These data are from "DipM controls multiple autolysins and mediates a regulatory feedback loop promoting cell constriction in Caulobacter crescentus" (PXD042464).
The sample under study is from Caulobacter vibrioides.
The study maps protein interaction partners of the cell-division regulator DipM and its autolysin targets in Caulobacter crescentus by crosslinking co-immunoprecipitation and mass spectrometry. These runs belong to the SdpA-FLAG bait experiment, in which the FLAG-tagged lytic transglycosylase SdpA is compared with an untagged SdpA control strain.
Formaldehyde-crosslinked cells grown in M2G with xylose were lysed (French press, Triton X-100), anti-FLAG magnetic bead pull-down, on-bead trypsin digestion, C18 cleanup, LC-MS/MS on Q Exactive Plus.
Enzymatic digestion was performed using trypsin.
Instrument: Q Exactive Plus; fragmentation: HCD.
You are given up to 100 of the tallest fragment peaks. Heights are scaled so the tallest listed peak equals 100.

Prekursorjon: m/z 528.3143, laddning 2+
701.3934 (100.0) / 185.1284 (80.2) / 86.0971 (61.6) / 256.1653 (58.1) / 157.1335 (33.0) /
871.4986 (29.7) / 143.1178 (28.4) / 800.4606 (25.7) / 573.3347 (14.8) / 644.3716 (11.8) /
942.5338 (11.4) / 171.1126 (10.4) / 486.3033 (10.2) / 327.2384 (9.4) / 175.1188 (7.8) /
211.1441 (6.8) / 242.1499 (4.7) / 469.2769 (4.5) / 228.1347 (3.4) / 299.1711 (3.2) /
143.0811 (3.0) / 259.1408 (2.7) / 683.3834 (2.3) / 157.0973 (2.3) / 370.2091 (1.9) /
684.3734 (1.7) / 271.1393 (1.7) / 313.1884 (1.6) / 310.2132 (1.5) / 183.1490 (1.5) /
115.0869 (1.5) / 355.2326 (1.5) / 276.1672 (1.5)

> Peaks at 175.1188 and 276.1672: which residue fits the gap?
gap=101.0484; residue=threonine (T); residue mass=101.0477

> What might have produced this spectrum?
IAAVGASPITR [secure]

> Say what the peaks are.
* 86.10 = immonium L/I
* 115.09 = int AA-28
* 143.08 = int AA
* 143.12 = int AV-28
* 157.10 = int VG
* 157.13 = a2
* 171.11 = int AV
* 175.12 = y1
* 183.15 = int PI-28
* 185.13 = b2
* 211.14 = int PI
* 228.13 = int AVG
* 242.15 = int AAV
* 256.17 = b3
* 259.14 = y2-17
* 276.17 = y2
* 299.17 = int AAVG
* 327.24 = a4
* 355.23 = b4
* 469.28 = y4-17
* 486.30 = y4
* 573.33 = y5
* 644.37 = y6
* 683.38 = y7-18
* 684.37 = y7-17
* 701.39 = y7
* 800.46 = y8
* 871.50 = y9
* 942.53 = y10

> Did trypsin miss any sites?
Missed cleavages: none.